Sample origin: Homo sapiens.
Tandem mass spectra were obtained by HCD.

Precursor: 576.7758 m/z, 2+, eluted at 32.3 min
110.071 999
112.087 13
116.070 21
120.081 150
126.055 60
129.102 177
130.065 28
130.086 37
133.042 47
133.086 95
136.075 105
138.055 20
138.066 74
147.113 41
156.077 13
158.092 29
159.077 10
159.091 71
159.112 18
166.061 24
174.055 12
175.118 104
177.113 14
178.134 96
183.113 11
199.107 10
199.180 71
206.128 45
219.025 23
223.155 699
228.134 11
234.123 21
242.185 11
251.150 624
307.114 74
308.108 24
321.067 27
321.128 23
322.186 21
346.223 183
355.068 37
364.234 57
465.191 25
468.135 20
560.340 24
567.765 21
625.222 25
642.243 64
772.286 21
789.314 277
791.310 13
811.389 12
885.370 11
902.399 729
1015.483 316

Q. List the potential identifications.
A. HLIFC[+57.0215]C[+57.0215]FR [near certain]

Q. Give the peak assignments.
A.
110.071,immonium H
112.087,immonium R-NH3
120.081,immonium F
133.042,immonium C(cam)
158.092,y1-NH3
175.118,y1
223.155,a2
251.150,b2
308.108,internal-FC[+57.0215]
321.067,internal-C[+57.0215]C[+57.0215]
322.186,y2
346.223,b3-H2O
364.234,b3
465.191,y3-NH3
468.135,internal-FC[+57.0215]C[+57.0215]
567.765,prec-H2O(2+)
625.222,y4-NH3
642.243,y4
772.286,y5-NH3
789.314,y5
885.370,y6-NH3
902.399,y6
1015.483,y7

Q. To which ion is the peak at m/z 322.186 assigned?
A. m/z 322.186 represents y2, namely the last 2 residues (FR), charge 1+.

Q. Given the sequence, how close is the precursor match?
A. By calculation the m/z is 576.7757, which means an error of +0.2 ppm.

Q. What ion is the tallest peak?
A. Assignment for m/z 110.071: immonium H, i.e. the immonium ion of histidine.